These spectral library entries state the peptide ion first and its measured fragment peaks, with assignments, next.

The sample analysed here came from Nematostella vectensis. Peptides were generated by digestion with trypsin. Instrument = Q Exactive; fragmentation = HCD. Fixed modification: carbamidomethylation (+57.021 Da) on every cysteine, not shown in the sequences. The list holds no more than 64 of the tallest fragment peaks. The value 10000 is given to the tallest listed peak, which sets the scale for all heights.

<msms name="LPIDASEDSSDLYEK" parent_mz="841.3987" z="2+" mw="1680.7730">
<m_z>120.081 129.103 130.087 133.044 136.076 147.113 183.150 211.145 219.081 221.129 229.118 233.166 242.115 249.124 258.145 261.161 270.109 276.156 288.120 302.150 303.166 318.113 326.173 341.147 359.158 362.209 371.173 373.156 389.189 390.186 391.166 397.211 407.194 414.200 439.258 450.237 472.190 483.192 484.252 502.212 502.276 503.270 520.217 538.236 552.302 559.290 587.213 605.224 623.320 633.309 634.311 651.318 652.322 691.339 725.469 784.854 807.348 880.441 956.427 1085.457 1172.502 1243.543 1358.569 1471.642</m_z>
<y>5668 4064 1524 1575 3180 2387 9018 10000 1524 1497 1907 1502 1854 2648 1913 2787 1633 1915 2366 1825 2152 3253 4326 5159 3171 1617 1504 3454 4841 1575 2201 2610 2212 1800 2079 1819 1596 1585 1688 1910 2733 2184 5079 4662 2262 1521 1889 1726 1864 3192 3863 2444 2736 1502 1511 6171 2808 3055 2168 1493 4220 3973 6216 3277</y>
<assignment>"" "y1-H2O" "y1-NH3" "" "immonium Y" "y1" "a2" "b2" "" "" "" "" "" "" "y2-H2O" "" "int(ASE-H2O)" "y2" "int(ASE)" "" "" "" "int(PID)" "" "" "" "" "" "" "" "" "int(PIDA)" "" "" "b4" "" "" "" "" "" "" "" "" "" "y4" "" "" "" "" "" "" "" "" "" "" "y14++" "" "" "y8" "y9" "y10" "y11" "y12" "y13"</assignment>
</msms>
Confidence in the match: 0.99

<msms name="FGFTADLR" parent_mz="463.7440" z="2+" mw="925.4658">
<m_z>65.074 65.083 65.086 70.066 72.082 74.061 84.045 84.082 86.097 87.056 88.040 97.723 101.072 104.054 110.072 120.081 129.103 130.051 132.102 136.076 145.098 147.077 147.113 155.118 159.092 166.087 173.093 175.120 176.108 177.103 183.114 185.166 188.071 199.109 200.140 201.124 205.098 207.114 212.104 213.088 215.140 221.129 227.103 228.135 229.155 233.165 249.124 260.198 288.204 297.157 325.151 326.175 342.178 403.231 437.251 455.260 472.279 474.269 575.316 585.364 629.320 700.385 722.387 779.407</m_z>
<y>690 150 156 2054 1052 299 349 428 3169 410 378 187 432 424 187 10000 679 220 252 710 654 230 327 217 323 230 333 381 177 907 223 244 238 235 1207 250 1312 215 242 172 399 305 304 284 2551 196 308 569 2856 186 220 127 180 209 219 198 483 777 1597 263 198 456 800 1636</y>
<assignment>"" "" "" "" "" "immonium T" "" "" "immonium L/I" "" "immonium D" "" "" "" "" "immonium F" "" "" "" "" "int(TA-CO)" "" "" "" "" "" "int(TA)" "y1" "" "a2" "" "" "" "" "" "" "b2" "" "" "" "" "int(FT-CO)" "" "" "" "" "int(FT)" "" "y2" "" "" "" "" "y3" "" "" "" "y4" "y5" "" "" "" "y6" "y7"</assignment>
</msms>
Confidence in the match: 0.99

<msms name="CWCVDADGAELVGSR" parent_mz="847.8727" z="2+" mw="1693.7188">
<m_z>120.081 129.103 130.066 133.044 136.076 159.092 175.120 183.150 188.050 197.129 201.124 203.103 212.104 216.098 228.135 230.115 232.112 242.151 256.109 258.109 275.081 276.133 279.135 292.132 313.189 319.123 319.173 329.183 330.129 347.118 364.147 375.135 378.090 390.166 416.140 418.246 438.199 449.240 507.150 507.220 515.206 516.290 531.328 532.301 557.318 570.288 636.288 645.387 660.366 690.352 690.853 717.356 788.432 884.460 903.454 942.499 943.509 974.491 1032.542 1089.518 1188.592 1283.651 1348.621 1380.701</m_z>
<y>2025 1703 1127 2756 1917 1130 1185 730 1014 690 789 643 912 772 837 383 971 1053 910 592 552 395 679 624 743 10000 2944 956 724 6099 779 894 719 637 2323 1492 637 770 4407 729 1289 709 1107 921 681 657 798 1484 717 2028 7334 759 4187 656 2445 993 1086 3167 942 7354 4270 817 4668 601</y>
<assignment>"" "" "" "a1" "" "immonium W" "y1" "" "" "" "" "" "" "" "" "" "" "" "" "int(GAE)" "" "" "" "" "" "a2" "y3" "" "" "b2" "" "int(CVD)" "" "" "" "y4" "" "" "b3" "" "" "" "y5" "" "" "" "" "" "y6" "" "" "" "y8" "" "y9" "" "" "y10" "" "y11" "y12" "" "y13" ""</assignment>
</msms>
Confidence in the match: 0.99